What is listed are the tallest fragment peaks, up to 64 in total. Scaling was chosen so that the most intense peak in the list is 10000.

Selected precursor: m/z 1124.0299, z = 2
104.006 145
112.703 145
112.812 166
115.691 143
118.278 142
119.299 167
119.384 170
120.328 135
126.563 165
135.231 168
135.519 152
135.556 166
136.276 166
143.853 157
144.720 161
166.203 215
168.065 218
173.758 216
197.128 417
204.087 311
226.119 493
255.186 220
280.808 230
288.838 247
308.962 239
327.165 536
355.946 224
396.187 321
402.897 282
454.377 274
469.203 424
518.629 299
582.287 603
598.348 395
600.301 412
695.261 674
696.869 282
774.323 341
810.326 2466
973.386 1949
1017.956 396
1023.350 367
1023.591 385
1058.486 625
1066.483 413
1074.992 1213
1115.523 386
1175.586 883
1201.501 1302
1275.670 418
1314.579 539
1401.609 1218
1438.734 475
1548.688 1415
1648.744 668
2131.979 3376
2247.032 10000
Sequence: VPQTSSVFSIEVYPEDHSEP (firm)
Theoretical neutral mass: 2246.0379 Da; Error: +3.3 ppm; Share of listed intensity explained: 71%; Bonds covered: 11 of 19; Observed mass: 2246.045 Da
Annotated peaks: 469.203 y4, 810.326 y7, 973.386 y8, 1201.501 y10, 1314.579 y11, 1401.609 y12, 1548.688 y13, 197.128 b2, 600.301 b6, 1175.586 b11, 2131.979 b19, 1066.483 b19++, 695.261 y6-H2O, 582.287 b6-H2O, 1115.523 precursor-NH3++, 2247.032 precursor, 226.119 int(PQ), 327.165 int(PQT)

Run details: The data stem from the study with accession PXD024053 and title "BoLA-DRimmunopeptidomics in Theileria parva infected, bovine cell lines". Organism: Bos taurus. No enzymatic digestion preceded the measurement of these peptides.